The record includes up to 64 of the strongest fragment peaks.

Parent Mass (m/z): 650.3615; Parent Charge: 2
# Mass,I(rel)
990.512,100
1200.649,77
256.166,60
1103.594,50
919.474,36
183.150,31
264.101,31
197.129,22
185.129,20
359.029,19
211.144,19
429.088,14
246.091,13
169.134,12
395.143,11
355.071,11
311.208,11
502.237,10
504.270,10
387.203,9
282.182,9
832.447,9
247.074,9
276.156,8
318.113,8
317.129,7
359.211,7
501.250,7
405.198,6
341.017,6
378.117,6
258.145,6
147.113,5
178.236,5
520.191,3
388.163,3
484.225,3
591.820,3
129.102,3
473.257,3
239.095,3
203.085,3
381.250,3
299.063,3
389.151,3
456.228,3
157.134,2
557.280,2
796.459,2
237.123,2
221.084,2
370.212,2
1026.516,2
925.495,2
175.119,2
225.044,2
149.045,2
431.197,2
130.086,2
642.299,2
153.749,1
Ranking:
* VPIASNTIVEQ[+0.9840]K [high, 99%]
Chemical formula: C57H98N14O20
Calculated mass: 1298.7082 Da
Share of listed intensity explained: 60%
Cleavages seen: 9 of 11
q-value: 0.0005
Species: Trichoplusia ni
Annotation: y(1)-H2O at 129.102 | y(1)-NH3 at 130.086 | y(1) at 147.113 | int IA-CO at 157.134 | a(2) at 169.134 | int PI-CO at 183.150 | int IA at 185.129 | b(2) at 197.129 | int PI at 211.144 | y(2)-H2O at 258.145 | y(2) at 276.156 | int PIA at 282.182 | b(4) at 381.250 | y(3) at 405.198 | y(4) at 504.270 | y(11)-H2O++ at 591.820 | b(8) at 796.459 | y(7) at 832.447 | y(8) at 919.474 | y(9) at 990.512 | y(10) at 1103.594 | y(11) at 1200.649

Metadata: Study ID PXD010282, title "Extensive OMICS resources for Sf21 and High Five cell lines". The study covers Spodoptera frugiperda and Trichoplusia ni. The sample: strain: High Five; material: cells; extract: tryptic peptides, high pH reversed-phase prefractionated; method: MaxQuant Andromeda peak list, HCD FTMS. For digestion, trypsin was used. Fragment m/z values are singly charged equivalents where a charge could be assigned, and as recorded otherwise.